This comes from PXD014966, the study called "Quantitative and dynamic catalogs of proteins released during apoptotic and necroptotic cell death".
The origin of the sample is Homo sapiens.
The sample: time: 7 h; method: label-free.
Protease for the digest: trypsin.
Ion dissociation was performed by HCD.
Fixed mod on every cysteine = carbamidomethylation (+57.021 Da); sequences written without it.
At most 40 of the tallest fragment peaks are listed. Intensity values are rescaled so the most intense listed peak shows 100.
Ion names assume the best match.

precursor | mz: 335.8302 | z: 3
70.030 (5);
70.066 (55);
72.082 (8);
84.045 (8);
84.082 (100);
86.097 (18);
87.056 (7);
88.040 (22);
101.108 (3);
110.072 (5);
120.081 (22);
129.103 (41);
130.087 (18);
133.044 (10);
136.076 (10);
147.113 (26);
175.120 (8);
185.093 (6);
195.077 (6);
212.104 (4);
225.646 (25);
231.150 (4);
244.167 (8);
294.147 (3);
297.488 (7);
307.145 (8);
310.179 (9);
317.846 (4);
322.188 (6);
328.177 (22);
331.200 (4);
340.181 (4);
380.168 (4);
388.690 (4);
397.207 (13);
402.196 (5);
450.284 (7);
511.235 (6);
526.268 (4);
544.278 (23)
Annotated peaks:
y(1) +K 147.11
y(3) +FR 450.28
y(3)(2+) 225.65
y(5)(2+) +ND 340.18
y(7)(3+) +PN 297.49
y(1)-H2O 129.10
y(1)-NH3 130.09
y(6)-NH3(2+) 388.69
b(2)-H2O 195.08
a(1) 88.04
a(2) 185.09
imm(P) 70.07
imm(K-NH3) 84.08
imm(N) 87.06
imm(K) 101.11
imm(F) 120.08
First choice: DPNNDFRK
How sure: secure, 99%
Other candidates: none
Chemical formula: C42H64N14O15; Calculated mass: 1004.4676 Da; Precursor error: +1.2 ppm; Cleavages seen: 4 of 7; Species: Homo sapiens; Stretches of unproven order: P2-N3, N4-D5, F6-R7